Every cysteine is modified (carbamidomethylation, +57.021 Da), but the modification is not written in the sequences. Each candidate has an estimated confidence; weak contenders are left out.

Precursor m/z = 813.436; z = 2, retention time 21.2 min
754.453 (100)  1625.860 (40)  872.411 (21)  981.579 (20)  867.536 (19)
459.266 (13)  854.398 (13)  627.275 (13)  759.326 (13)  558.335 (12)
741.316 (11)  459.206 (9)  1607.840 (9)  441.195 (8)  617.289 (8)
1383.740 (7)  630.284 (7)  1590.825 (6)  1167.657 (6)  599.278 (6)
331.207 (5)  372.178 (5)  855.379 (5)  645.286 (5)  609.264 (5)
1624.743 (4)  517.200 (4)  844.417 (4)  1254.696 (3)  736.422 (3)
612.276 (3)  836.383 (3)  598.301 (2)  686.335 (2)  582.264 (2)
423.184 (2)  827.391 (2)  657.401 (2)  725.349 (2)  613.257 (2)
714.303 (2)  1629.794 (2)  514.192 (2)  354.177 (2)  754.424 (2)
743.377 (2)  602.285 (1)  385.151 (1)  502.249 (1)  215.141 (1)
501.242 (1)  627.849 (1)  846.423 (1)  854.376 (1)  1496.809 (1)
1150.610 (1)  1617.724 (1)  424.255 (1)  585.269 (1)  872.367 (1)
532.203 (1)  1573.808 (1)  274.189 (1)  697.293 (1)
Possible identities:
1. EIESWNLPVVQGVR, high
Modified residues: none; Monoisotopic mass: 1624.8573 Da; Matched intensity: 81%; Taxon: Akkermansia muciniphila
Matched peaks: 274.189: y2 +VR, 331.207: y3 +G, 459.266: y4 +Q, 558.335: y5 +V, 657.401: y6 +V, 754.453: y7 +P, 867.536: y8 +L, 981.579: y9 +N, 1167.657: y10 +W, 1254.696: y11 +S, 627.849: y11(2+), 1383.740: y12 +E, 1496.809: y13 +I, 372.178: b3 +EIE, 459.206: b4 +S, 645.286: b5 +W, 759.326: b6 +N, 872.411: b7 +L, 441.195: b4-18, 627.275: b5-18, 741.316: b6-18, 854.398: b7-18, 855.379: b7-17, 215.141: a2, 617.289: a5, 844.417: a7, 1625.860: precursor, 424.255: internal NLPV, 501.242: internal SWNL, 517.200: internal ESWN

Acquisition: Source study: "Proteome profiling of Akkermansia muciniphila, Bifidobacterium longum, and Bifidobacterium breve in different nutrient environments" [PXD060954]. Biological source: Akkermansia muciniphila ATCC BAA-835. Conditions of this sample: strain: ATCC BAA-835; treatment: monoculture; medium: BHI base medium; material: cell pellet; time: 24 h. Protease: trypsin. Recorded on timsTOF Pro.